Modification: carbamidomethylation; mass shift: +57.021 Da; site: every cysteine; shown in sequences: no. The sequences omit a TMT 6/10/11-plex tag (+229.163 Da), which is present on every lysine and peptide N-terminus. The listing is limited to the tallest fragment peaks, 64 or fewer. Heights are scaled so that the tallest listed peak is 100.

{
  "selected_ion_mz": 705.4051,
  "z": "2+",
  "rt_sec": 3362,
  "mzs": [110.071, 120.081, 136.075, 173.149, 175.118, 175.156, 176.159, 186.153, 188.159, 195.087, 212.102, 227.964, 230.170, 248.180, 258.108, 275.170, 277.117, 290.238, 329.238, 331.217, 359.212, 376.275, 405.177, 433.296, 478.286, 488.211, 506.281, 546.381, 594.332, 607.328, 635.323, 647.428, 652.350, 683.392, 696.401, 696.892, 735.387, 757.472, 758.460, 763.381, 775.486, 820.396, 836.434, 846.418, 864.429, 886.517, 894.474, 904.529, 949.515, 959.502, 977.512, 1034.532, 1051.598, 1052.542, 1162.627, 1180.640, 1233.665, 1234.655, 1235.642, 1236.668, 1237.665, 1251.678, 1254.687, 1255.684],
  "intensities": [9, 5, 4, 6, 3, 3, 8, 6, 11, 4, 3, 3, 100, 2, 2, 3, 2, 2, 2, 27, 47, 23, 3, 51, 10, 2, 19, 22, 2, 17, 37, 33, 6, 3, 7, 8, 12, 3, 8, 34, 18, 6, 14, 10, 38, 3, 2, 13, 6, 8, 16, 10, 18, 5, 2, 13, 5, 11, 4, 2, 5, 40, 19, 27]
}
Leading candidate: EFEQTIGK
Match probability: 99%
Bonds covered: 7 of 7 | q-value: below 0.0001
Peak labels: immonium F (120.081); whole tag (230.170); internal-EQ (258.108); internal-FE (277.117); a1+ (331.217); b1+ (359.212); y1+ (376.275); internal-FEQ (405.177); y2+ (433.296); a2+ (478.286); b2+ (506.281); y3+ (546.381); a3+ (607.328); b3+ (635.323); y4+ (647.428); parent-H2O++ (696.401); parent-NH3++ (696.892); a4+ (735.387); y5-H2O+ (757.472); y5-NH3+ (758.460); b4+ (763.381); y5+ (775.486); a5+ (836.434); b5-H2O+ (846.418); b5+ (864.429); y6-H2O+ (886.517); y6+ (904.529); a6+ (949.515); b6-H2O+ (959.502); b6+ (977.512); b7+ (1034.532); y7+ (1051.598)

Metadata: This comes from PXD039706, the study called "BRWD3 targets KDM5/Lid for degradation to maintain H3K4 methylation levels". In terms of species, the sample is from Drosophila melanogaster. Conditions of this sample: material: embryos; time: 18-24 h after egg laying; extract: anti-HA immunoprecipitation; mixed conditions: BRWD3-HA IP and Oregon-R control IP, 3 replicates each. The peptides result from digestion with trypsin. The spectra come from Orbitrap Fusion, and fragmentation was by HCD.